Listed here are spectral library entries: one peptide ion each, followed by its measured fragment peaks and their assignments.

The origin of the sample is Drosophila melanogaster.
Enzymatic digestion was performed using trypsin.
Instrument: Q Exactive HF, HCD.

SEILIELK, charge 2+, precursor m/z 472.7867
> 615.407 100 "y5"
> 189.087 82 "a2"
> 728.490 76 "y6"
> 502.323 73 "y4"
> 217.082 53 "b2"
> 260.197 52 "y2"
> 144.065 44
> 312.155 32 "b3-H2O"
> 356.218 26 "int(EIL)"
> 389.239 26 "y3"
> 199.071 24 "b2-H2O"
> 284.160 23
> 469.301 23 "int(EILI)"
> 227.175 22 "int(IL)"
> 147.113 21 "y1"
> 371.229 20 "y3-H2O"
> 454.110 17
> 330.165 16 "b3"
> 129.102 14 "y1-H2O"
> 455.170 13
> 243.134 12 "int(EI)"
> 199.181 11 "int(IL-CO)"
> 171.076 10
> 441.306 10
> 187.144 10
> 215.139 8 "int(EI-CO)"
> 436.099 7
> 130.086 7 "y1-NH3"
> 338.207 7 "int(EIL-H2O)"
> 126.055 6
> 198.087 6
> 437.133 6
> 242.186 6 "y2-H2O"
> 443.251 6 "b4"
> 129.066 5
> 340.260 5 "int(ILI)"
> 170.093 5
> 463.783 5 "precursor-H2O^2"
> 287.040 5
> 364.749 4 "y6^2"
Reliability: 99%

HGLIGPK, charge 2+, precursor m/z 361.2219
> 343.015 100
> 110.071 44 "imm(H)"
> 478.278 32 "b5"
> 584.377 30 "y6"
> 301.187 12 "y3"
> 346.974 11
> 244.166 10 "y2"
> 129.102 10 "y1-H2O"
> 344.979 9
> 343.079 8
> 195.088 8 "b2"
> 328.963 8
> 326.983 7
> 308.172 6 "b3"
> 247.026 6
> 185.081 6
> 226.155 6 "y2-H2O"
> 147.113 6 "y1"
> 102.091 5
> 352.217 4 "precursor-H2O^2"
> 129.018 4
> 261.006 4
> 299.041 4
> 138.066 3
> 249.039 3
> 593.340 3
> 301.020 3
> 527.357 3 "y5"
> 233.033 3
> 215.023 3
> 261.996 3
> 290.161 3 "b3-H2O"
> 421.257 3 "b4"
> 175.119 3
> 363.023 3
> 414.271 3 "y4"
> 316.093 3
> 280.177 3 "a3"
> 315.024 3
> 288.995 3
Reliability: 99%

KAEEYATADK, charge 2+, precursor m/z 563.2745
> 475.003 100
> 147.066 70
> 129.102 48 "y1-H2O"
> 149.045 40
> 341.017 38
> 400.984 29
> 997.444 17 "y9"
> 244.165 16
> 221.084 16
> 926.410 14 "y8"
> 541.264 13
> 554.761 12 "precursor-NH3^2"
> 359.028 12
> 147.113 11 "y1"
> 546.256 11
> 434.224 10 "y4"
> 979.437 10 "b9"
> 262.140 10 "y2"
> 183.112 9 "b2-NH3"
> 517.740 8
> 505.260 8 "y5"
> 430.974 8
> 668.327 7 "y6"
> 200.139 7 "b2"
> 432.163 7
> 647.265 7
> 466.184 7
> 148.066 7
> 797.366 7 "y7"
> 273.121 6
> 389.076 6
> 355.079 6
> 793.373 6 "b7"
> 299.061 6
> 320.162 6
> 385.926 6
> 382.586 6
> 371.963 6
> 399.090 6
> 517.234 6
Reliability: 99%